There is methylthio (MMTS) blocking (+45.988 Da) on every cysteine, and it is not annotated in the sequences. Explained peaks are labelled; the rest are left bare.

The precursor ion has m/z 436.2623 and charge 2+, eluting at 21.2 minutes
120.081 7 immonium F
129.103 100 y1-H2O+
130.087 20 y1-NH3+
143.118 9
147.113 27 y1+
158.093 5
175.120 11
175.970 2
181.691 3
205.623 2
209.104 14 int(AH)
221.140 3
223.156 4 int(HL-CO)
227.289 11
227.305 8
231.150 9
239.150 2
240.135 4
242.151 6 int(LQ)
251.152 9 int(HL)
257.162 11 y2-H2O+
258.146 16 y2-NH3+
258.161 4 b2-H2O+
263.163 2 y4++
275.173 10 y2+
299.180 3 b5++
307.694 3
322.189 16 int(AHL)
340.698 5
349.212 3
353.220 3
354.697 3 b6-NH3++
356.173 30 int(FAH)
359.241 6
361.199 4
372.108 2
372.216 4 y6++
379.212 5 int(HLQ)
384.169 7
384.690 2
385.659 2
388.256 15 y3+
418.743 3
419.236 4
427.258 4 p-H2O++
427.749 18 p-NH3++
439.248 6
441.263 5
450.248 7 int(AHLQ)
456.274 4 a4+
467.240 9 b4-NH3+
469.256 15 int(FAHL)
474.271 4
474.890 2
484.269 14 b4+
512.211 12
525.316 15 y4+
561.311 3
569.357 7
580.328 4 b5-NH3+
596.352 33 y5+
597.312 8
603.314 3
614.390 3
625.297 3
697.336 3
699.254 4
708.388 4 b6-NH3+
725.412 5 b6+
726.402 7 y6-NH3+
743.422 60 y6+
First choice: KFAHLQK (prob. 0.99)
Molecular formula: C41H66N12O9; Theoretical neutral mass: 870.5076 Da; Mass error: +2.8 ppm; Share of listed intensity explained: 74%; Bond coverage: 6 of 6; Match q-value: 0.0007; Order taken from the database: none

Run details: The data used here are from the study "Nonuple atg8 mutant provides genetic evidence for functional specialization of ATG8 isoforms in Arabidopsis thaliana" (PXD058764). The sample was obtained from Arabidopsis thaliana. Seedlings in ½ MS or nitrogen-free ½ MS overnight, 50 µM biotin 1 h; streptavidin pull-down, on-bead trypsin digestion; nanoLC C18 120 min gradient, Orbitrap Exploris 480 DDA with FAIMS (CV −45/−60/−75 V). Enzyme: trypsin. Instrument: Orbitrap Exploris 480, HCD.